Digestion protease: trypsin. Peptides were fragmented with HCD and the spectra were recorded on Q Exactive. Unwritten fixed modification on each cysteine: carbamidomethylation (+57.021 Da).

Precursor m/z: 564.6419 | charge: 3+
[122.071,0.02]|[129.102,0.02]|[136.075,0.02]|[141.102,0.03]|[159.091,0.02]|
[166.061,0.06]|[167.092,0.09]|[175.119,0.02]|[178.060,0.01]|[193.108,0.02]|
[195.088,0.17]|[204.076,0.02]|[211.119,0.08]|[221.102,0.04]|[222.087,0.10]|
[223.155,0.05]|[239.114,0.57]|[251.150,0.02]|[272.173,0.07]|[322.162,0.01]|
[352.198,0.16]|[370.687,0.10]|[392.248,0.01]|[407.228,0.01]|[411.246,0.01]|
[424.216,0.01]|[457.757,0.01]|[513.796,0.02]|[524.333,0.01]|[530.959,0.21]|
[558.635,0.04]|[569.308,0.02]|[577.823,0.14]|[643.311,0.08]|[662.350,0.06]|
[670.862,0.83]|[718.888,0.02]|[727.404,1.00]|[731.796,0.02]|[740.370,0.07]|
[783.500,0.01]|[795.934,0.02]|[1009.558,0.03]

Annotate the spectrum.
175.119 y1 +R; 272.173 y2 +P; 783.500 y5 +K[GG]LR; 392.248 y5^2; 513.796 y7^2 +NE; 577.823 y8^2 +Q; 670.862 y9^2 +W; 727.404 y10^2 +I; 795.934 y11^2 +H; 530.959 y11^3; 239.114 b2 +TH; 352.198 b3 +I; 411.246 y3-NH3; 524.333 y4-NH3; 1009.558 y7-NH3; 569.308 y8-NH3^2; 662.350 y9-NH3^2; 718.888 y10-NH3^2; 221.102 b2-H2O; 211.119 a2; 558.635 p-H2O^3; 223.155 int(HI-CO); 251.150 int(HI); 159.091 imm(W)

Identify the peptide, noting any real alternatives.
  THIWQNEK[GG]LRPR | high